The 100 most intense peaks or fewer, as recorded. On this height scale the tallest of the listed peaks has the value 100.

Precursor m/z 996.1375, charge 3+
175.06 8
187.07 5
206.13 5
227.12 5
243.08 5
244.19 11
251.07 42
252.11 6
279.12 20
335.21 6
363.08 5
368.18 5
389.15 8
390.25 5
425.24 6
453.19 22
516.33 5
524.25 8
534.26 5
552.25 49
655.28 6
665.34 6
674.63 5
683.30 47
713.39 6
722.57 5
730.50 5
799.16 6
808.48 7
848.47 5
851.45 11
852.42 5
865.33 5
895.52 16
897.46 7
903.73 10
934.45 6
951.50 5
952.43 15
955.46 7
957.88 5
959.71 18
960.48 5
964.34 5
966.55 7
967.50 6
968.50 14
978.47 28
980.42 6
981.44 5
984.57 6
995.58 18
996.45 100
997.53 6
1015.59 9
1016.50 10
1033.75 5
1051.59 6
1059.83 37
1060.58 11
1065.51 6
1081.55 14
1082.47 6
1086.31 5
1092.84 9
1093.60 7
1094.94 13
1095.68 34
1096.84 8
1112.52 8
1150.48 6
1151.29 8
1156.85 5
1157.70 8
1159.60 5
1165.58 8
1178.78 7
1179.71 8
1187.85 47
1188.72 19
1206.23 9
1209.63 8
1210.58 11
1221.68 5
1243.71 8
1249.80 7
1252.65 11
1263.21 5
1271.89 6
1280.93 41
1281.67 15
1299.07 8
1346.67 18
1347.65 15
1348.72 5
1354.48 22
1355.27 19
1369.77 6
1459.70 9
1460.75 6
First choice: MFFGEGQ[Deamidated]ASLSFSHLHKDDEGLYTLR
Chance of being right: 0.25
Lower-ranked matches: other [0.75]
Observed mass: 2985.391 Da
Matched peaks: 175.06 (y1) | 251.07 (a2) | 279.12 (b2) | 389.15 (y3) | 534.26 (y4-H2O) | 552.25 (y4) | 665.34 (y5) | 722.57 (y6) | 799.16 (y13^2+) | 851.45 (y7) | 852.42 (y7 M+1) | 903.73 (y24^3+) | 959.71 (y16^2+) | 966.55 (y8) | 1059.83 (y18^2+) | 1081.55 (y9) | 1082.47 (y9 M+1) | 1094.94 (y19^2+) | 1159.60 (y20^2+) | 1187.85 (y21^2+) | 1209.63 (y10) | 1252.65 (y22^2+) | 1280.93 (y23^2+) | 1346.67 (y11) | 1347.65 (y11 M+1) | 1354.48 (y24^2+) | 1459.70 (y12) | 1460.75 (y12 M+1)

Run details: Material from Homo sapiens was analysed. Sample details: material: skeletal muscle biopsy; clinical group: healthy (no neuromuscular disorder); extract: whole tissue protein lysate, tryptic digest. Protein digestion was performed with trypsin. Acquisition: HCD on Orbitrap Fusion Lumos. MS2 resolution: low (0.5 m/z tolerance).